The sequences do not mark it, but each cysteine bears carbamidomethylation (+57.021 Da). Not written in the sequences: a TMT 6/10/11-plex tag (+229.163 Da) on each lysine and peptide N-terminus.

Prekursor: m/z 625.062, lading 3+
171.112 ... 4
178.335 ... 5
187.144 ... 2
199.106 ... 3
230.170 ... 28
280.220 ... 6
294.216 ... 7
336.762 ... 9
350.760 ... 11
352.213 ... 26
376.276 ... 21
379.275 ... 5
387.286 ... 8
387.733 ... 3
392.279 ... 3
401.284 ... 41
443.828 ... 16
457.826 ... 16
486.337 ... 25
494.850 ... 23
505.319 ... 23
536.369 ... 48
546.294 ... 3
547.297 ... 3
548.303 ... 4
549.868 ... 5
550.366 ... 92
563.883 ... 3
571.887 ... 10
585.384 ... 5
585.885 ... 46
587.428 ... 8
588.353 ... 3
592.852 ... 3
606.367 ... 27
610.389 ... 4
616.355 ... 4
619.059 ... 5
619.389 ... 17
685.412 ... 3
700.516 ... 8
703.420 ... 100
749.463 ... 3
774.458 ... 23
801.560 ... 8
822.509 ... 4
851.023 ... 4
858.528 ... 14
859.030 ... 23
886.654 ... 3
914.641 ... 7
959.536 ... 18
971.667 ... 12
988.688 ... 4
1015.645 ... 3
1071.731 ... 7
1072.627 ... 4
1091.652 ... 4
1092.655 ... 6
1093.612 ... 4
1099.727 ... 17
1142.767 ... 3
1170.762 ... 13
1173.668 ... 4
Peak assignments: 376.276 is y1 | 505.319 is y2 | 606.367 is y3 | 703.420 is y4 | 352.213 is y4++ | 774.458 is y5 | 387.733 is y5++ | 959.536 is y7 | 1072.627 is y8 | 1173.668 is y9 | 587.428 is b1 | 294.216 is b1++ | 700.516 is b2 | 350.760 is b2++ | 801.560 is b3 | 401.284 is b3++ | 914.641 is b4 | 457.826 is b4++ | 971.667 is b5 | 486.337 is b5++ | 1099.727 is b6 | 550.366 is b6++ | 1170.762 is b7 | 585.885 is b7++ | 749.463 is b10++ | 588.353 is y3-H2O | 685.412 is y4-H2O | 392.279 is b3-H2O++ | 886.654 is a4 | 1071.731 is a6 | 1142.767 is a7 | 619.059 is precursor-H2O+++ | 619.389 is precursor-NH3+++ | 171.112 is internal-IG | 199.106 is internal-PT | 230.170 is cleaved tag
Candidate sequences: {"KITIGQAPTEK": 0.99}
Modified residues: only the fixed ones
Molecular formula: C76[13C]12H152N17[15N]3O23
Calculated mass: 1872.1653 Da
Share of listed intensity explained: 74%
Bonds covered: 10 of 10
Taxon: Homo sapiens

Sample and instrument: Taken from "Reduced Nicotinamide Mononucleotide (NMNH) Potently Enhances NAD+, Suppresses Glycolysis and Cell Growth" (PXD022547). The analysed material came from Homo sapiens. Experimental condition: material: cultured cells. The protease here was trypsin. MS2 spectra: HCD, acquired on Orbitrap Fusion Lumos.